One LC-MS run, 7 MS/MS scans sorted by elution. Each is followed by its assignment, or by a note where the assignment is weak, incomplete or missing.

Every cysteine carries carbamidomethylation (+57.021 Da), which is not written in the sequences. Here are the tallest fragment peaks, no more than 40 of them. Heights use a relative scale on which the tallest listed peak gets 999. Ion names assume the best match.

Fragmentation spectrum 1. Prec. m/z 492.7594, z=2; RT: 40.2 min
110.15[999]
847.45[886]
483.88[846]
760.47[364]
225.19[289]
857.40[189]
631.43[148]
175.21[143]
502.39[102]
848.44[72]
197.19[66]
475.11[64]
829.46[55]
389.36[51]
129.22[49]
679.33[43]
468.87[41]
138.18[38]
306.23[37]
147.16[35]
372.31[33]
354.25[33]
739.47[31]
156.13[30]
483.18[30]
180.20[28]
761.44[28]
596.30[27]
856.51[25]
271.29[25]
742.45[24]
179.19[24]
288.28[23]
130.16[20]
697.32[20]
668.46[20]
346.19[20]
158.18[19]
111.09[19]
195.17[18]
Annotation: 175.21 -> y1 +R, 288.28 -> y2 +L, 389.36 -> y3 +T, 502.39 -> y4 +I, 631.43 -> y5 +E, 760.47 -> y6 +E, 847.45 -> y7 +S, 225.19 -> b2 +HS, 354.25 -> b3 +E, 483.18 -> b4 +E, 596.30 -> b5 +I, 697.32 -> b6 +T, 158.18 -> y1-NH3, 271.29 -> y2-NH3, 372.31 -> y3-NH3, 742.45 -> y6-H2O, 829.46 -> y7-H2O, 679.33 -> b6-H2O, 197.19 -> a2, 483.88 -> p-H2O^2+, 761.44 -> y6 M+1, 848.44 -> y7 M+1
ID: HSEEITLR
Certainty: high, 99%
Modifications: none | Formula: C41H69N13O15 | Explained intensity: 66%

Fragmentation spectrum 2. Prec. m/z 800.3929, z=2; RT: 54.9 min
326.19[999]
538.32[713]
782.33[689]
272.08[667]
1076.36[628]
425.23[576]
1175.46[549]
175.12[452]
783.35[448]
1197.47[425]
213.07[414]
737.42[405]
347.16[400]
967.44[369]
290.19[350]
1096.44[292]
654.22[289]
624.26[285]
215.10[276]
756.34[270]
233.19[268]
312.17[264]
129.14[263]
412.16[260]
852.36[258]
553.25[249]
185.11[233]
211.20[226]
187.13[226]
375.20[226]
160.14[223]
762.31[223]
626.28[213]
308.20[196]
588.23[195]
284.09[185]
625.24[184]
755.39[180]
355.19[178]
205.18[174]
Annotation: 312.17 -> y2 +RH, 425.23 -> y3 +I, 553.25 -> y4 +Q, 624.26 -> y5 +A, 737.42 -> y6 +L, 852.36 -> y7 +D, 967.44 -> y8 +D, 1096.44 -> y9 +E, 1197.47 -> y10 +T, 233.19 -> b2 +MT, 290.19 -> b3 +G, 1175.46 -> b11, 215.10 -> b2-H2O, 272.08 -> b3-H2O, 205.18 -> a2, 375.20 -> a4
ID: MTGLTEDDLAQIRH
Certainty: high, 99%
Modifications: none | Formula: C66H110N20O24S | Explained intensity: 40%

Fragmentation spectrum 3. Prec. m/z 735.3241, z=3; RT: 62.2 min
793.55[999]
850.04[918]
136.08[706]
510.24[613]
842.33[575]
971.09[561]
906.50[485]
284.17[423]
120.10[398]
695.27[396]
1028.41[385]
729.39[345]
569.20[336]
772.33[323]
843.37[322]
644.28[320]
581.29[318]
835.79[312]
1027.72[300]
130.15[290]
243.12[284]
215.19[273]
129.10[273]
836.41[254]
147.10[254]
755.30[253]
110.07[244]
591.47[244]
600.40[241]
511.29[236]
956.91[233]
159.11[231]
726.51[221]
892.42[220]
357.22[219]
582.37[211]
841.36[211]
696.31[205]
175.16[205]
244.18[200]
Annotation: 147.10 -> y1 +K, 284.17 -> y2 +H, 510.24 -> y4 +PE, 581.29 -> y5 +A, 695.27 -> y6 +N, 842.33 -> y7 +F, 600.40 -> b11^2+, 755.30 -> b13^2+ +YF, 129.10 -> y1-H2O, 130.15 -> y1-NH3, 591.47 -> b11-H2O^2+, 729.39 -> p-H2O^3+, 110.07 -> imm. H, 120.10 -> imm. F, 136.08 -> imm. Y, 159.11 -> imm. W, 511.29 -> y4 M+1, 696.31 -> y6 M+1, 843.37 -> y7 M+1
ID: GGSEWHGSWNTYFNAPEHK
Certainty: fairly high, 90%
Modifications: none | Formula: C100H130N28O30 | Explained intensity: 47%

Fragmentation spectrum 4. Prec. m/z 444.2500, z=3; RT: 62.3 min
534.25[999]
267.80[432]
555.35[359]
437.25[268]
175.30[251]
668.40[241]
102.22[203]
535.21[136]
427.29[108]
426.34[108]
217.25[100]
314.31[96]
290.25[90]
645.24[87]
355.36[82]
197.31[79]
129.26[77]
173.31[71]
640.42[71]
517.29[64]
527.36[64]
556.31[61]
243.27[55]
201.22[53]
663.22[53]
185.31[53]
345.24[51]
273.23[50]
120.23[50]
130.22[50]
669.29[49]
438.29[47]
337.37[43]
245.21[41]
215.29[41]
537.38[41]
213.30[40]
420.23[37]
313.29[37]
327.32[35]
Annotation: 175.30 -> y1 +R, 290.25 -> y2 +D, 437.25 -> y3 +F, 534.25 -> y4 +P, 267.80 -> y4^2+, 663.22 -> y5 +E, 355.36 -> b3 +KLI, 426.34 -> b4 +A, 555.35 -> b5 +E, 668.40 -> b6 +L, 273.23 -> y2-NH3, 420.23 -> y3-NH3, 517.29 -> y4-NH3, 645.24 -> y5-H2O, 337.37 -> b3-H2O, 327.32 -> a3, 120.23 -> imm. F, 438.29 -> y3 M+1, 535.21 -> y4 M+1, 556.31 -> b5 M+1, 669.29 -> b6 M+1
ID: KLIAELEPFDR
Certainty: high, 99%
Modifications: none | Formula: C61H99N15O18 | Explained intensity: 73%

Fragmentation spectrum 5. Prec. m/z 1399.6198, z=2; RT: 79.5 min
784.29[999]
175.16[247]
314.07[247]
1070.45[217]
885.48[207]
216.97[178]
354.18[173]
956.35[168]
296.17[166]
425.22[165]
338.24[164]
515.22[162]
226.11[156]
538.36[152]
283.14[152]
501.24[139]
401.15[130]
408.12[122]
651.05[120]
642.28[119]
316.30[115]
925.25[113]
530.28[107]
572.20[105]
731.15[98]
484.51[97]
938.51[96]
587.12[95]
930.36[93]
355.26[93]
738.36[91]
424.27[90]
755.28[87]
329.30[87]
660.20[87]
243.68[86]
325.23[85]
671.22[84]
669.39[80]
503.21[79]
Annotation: 175.16 -> y1 +R, 338.24 -> y2 +Y, 501.24 -> y3 +Y, 784.29 -> y5 +PW, 885.48 -> y6 +T, 956.35 -> y7 +A, 1070.45 -> y8 +N, 669.39 -> y4-H2O, 938.51 -> y7-H2O, 671.22 -> b8-H2O, 930.36 -> b11-H2O
ID: SGGSPTDSSATLFANGYDNATPWYYR
Certainty: fairly high, 90%
Modifications: none | Formula: C124H172N32O43 | Explained intensity: 41% | Protein: Putative virion structural protein 19 (SPN3US_0153, G5DEP6) | Organism: Salmonella phage

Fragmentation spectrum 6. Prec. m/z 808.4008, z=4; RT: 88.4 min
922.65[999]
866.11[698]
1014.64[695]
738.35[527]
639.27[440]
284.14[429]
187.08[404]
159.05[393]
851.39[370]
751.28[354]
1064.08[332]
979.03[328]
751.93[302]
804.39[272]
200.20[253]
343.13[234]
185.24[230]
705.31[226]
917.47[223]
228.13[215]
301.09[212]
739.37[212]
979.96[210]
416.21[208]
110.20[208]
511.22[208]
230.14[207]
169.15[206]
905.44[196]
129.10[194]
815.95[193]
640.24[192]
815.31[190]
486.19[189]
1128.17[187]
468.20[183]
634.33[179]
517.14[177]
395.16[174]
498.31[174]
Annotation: 284.14 -> y2 +HK, 866.11 -> y15^2+, 922.65 -> y16^2+ +L, 979.03 -> y17^2+ +L, 1064.08 -> y19^2+ +VA, 1128.17 -> y20^2+ +Q, 187.08 -> b2 +DA, 301.09 -> b3 +N, 416.21 -> b4 +D, 517.14 -> b5 +T, 751.28 -> b15^2+, 129.10 -> y1-H2O, 395.16 -> y3-H2O, 169.15 -> b2-H2O, 159.05 -> a2, 1014.64 -> y18^2+ or b20^2+, 110.20 -> imm. H
ID: DANDTGSTDVQVALLTAQINHLQGHFAEHK
Certainty: fairly high, 90%
Modifications: none | Formula: C138H216N42O48 | Explained intensity: 52%

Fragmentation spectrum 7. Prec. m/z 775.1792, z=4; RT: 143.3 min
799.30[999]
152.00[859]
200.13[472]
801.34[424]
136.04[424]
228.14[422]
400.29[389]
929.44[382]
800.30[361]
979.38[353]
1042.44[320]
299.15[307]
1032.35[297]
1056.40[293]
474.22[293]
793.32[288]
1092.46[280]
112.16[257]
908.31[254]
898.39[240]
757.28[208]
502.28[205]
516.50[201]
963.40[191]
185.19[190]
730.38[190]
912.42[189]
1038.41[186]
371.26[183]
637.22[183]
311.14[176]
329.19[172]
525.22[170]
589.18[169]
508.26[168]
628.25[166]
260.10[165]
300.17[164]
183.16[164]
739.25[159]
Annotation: 474.22 -> y4, 589.18 -> y5 +D, 799.30 -> y7 +PL, 400.29 -> y7^2+, 898.39 -> y8 +V, 228.14 -> b2 +NI, 299.15 -> b3 +A, 908.31 -> b18^2+, 200.13 -> a2, 800.30 -> y7 M+1
ID: NIAPPNLAELLDLVALGTVADVVPLDANNR
Certainty: low, 60%
Competing matches: something else (low, 40%)

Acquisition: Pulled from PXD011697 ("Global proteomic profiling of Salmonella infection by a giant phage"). Sample source (organism): Salmonella phage SPN3US. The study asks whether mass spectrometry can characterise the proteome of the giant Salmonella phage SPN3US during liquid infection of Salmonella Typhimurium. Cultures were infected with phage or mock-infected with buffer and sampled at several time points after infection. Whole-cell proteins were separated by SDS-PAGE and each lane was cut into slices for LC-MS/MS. Conditions of this sample: material: cells; medium: M9CA medium with glucose. Digest: trypsin. Instrument of acquisition: Orbitrap Fusion Lumos. Fragment tolerance: 0.5 m/z.